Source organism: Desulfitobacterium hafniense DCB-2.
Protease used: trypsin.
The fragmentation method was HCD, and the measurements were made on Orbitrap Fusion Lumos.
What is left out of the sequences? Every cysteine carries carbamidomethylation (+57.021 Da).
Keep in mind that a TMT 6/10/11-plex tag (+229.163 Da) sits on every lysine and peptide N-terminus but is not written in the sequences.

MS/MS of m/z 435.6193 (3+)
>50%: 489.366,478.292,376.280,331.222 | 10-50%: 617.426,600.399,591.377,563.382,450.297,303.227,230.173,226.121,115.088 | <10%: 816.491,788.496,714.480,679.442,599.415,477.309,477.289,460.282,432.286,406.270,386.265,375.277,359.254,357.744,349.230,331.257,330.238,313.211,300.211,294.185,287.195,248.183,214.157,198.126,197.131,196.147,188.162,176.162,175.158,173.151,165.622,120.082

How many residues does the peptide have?
7 residues long.

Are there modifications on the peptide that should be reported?
No, none to report.

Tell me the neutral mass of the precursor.
1303.836 Da, which is the difference m/z − 1.00728 multiplied by 3.

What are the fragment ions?
y1 376.28
y2 489.37
y3 617.43
y4 714.48
y4(2+) 357.74
b1 331.22
b2 478.29
b3 591.38
b5 816.49
y1-NH3 359.25
y3-H2O 599.42
y3-NH3 600.40
y4-NH3(2+) 349.23
b2-H2O 460.28
a1 303.23
a2 450.30
a3 563.38
a5 788.50
PQ-CO internal 198.13
PQ internal 226.12
imm F 120.08
tag ion 230.17

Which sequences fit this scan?
TFIPQIK 99%

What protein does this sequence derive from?
Ni/Fe-hydrogenase, b-type cytochrome subunit (Dhaf_2741, B8FWF5), residues 86 to 92.

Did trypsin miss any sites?
None present.